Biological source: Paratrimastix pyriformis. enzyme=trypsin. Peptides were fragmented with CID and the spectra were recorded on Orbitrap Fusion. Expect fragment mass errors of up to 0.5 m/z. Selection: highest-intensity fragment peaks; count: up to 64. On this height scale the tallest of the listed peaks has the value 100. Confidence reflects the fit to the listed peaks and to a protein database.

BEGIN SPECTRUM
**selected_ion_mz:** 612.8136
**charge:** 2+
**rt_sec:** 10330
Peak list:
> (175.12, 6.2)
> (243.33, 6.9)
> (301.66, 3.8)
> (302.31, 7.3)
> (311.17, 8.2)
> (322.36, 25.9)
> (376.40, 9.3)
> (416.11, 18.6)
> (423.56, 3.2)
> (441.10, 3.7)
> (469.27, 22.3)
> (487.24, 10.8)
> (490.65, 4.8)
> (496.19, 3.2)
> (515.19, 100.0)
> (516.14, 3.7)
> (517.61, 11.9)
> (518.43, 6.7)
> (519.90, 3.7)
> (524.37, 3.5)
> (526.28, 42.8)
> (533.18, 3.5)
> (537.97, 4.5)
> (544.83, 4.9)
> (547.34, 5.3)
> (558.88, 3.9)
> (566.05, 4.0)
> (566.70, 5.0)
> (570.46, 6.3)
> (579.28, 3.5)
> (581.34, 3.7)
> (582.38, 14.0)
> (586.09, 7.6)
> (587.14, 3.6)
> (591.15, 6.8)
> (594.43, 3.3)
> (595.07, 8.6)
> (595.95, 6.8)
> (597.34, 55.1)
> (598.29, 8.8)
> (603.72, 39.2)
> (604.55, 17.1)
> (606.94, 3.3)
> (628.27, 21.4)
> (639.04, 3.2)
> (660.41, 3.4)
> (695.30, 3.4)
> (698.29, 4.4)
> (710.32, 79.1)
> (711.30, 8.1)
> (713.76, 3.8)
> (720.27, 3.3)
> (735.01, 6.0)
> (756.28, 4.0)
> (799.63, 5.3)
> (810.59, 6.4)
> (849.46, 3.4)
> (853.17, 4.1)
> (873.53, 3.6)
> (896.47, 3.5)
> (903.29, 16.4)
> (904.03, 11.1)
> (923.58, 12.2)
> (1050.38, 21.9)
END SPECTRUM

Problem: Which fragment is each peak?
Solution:
175.12,y1 +R
322.36,y2 +F
469.27,y3 +F
597.34,y4 +Q
710.32,y5 +L
923.58,y7 +NV
526.28,y8^2+ +Q
416.11,b3 +(+42.01)-MQN
515.19,b4 +V
628.27,b5 +L
756.28,b6 +Q
903.29,b7 +F
1050.38,b8 +F
579.28,y4-18
487.24,a4
603.72,p-18^2+
516.14,b4 iso1
598.29,y4 iso1
711.30,y5 iso1

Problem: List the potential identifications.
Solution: {"(+42.01)-MQNVLQFFR": "almost certain"}

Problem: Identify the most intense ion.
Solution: Peak at m/z 515.19, assigned b4: the first 4 residues (MQNV), charge 1+.